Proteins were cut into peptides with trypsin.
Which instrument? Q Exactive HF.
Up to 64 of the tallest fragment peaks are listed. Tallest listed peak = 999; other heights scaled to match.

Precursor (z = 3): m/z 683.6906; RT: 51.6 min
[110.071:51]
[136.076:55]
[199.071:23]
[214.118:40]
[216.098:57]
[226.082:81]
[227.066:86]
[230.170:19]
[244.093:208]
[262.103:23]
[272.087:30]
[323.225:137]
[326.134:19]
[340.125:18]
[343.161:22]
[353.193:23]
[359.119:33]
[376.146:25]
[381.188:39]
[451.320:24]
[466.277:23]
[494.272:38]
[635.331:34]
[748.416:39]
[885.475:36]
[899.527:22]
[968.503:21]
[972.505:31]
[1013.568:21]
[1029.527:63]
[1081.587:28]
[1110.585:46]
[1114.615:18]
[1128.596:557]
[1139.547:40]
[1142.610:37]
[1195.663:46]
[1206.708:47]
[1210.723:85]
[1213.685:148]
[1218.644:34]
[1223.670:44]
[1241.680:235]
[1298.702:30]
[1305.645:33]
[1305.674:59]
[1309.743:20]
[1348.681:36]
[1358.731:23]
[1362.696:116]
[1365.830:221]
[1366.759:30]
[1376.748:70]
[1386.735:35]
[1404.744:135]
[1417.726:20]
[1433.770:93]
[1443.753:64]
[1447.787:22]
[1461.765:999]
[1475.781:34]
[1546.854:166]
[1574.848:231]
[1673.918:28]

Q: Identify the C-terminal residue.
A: N = asparagine.

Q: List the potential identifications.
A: [TMTpro]-VGSHITGGDIYGIVNEN
ID confidence: confident, 99%

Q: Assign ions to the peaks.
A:
1461.765: b12
1128.596: b9
1241.680: b10
1574.848: b13
244.093: y2-H2O
1546.854: a13
1213.685: a10
1404.744: b11
1433.770: a12
1376.748: a11
1443.753: b12-H2O
216.098: internal-TGG
136.076: Imm-Y
110.071: Imm-H
1110.585: b9-H2O
1223.670: b10-H2O
214.118: internal-VN
885.475: b15-H2O²⁺
1386.735: b11-H2O
359.119: y3-NH3
1673.918: b14
376.146: y3
262.103: y2
899.527: b6
343.161: internal-VNE
1013.568: b8